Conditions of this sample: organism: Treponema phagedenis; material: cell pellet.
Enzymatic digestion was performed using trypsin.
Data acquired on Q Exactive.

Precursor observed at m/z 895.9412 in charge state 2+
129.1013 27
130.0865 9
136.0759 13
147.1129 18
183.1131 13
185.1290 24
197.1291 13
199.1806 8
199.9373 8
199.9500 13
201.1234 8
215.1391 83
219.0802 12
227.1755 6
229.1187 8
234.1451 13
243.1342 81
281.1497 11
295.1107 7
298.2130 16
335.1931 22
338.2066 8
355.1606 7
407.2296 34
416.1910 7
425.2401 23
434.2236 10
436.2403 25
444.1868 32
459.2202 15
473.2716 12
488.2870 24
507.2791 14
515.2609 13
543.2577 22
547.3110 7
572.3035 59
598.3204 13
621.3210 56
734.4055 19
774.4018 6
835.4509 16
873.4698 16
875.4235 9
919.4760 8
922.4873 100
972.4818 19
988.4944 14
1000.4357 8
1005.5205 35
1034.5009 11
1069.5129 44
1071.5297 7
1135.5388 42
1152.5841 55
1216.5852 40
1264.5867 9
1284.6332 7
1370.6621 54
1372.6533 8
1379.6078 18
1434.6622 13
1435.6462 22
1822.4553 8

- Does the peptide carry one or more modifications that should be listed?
  Yes. Modification list: cyclisation to pyroglutamate on the N-terminus and oxidation on M8.

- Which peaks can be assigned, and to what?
  147.1129 y1 +K; 572.3035 y5; 774.4018 y7 +TT; 873.4698 y8 +V; 988.4944 y9 +D; 1135.5388 y10 +M(ox); 444.1868 b5; 543.2577 b6 +V; 129.1013 y1-H2O; 130.0865 y1-NH3; 201.1234 y2-NH3; 1071.5297 y10-CH4SO; 1000.4357 b10-NH3; 416.1910 a5; 515.2609 a6

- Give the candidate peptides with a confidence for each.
  (pyro)-QFAGGVIM(ox)DVTTPEQAK [95%]
Likely co-fragmented peptide: ELISMFM(ox)STINATTSK/2 at m/z 895.44, with 234.1451 y2; 243.1342 b2; 335.1931 y3; 436.2403 y4; 507.2791 y5; 621.3210 y6; 734.4055 y7; 835.4509 y8; 922.4873 y9; 1216.5852 y11; 1434.6622 y13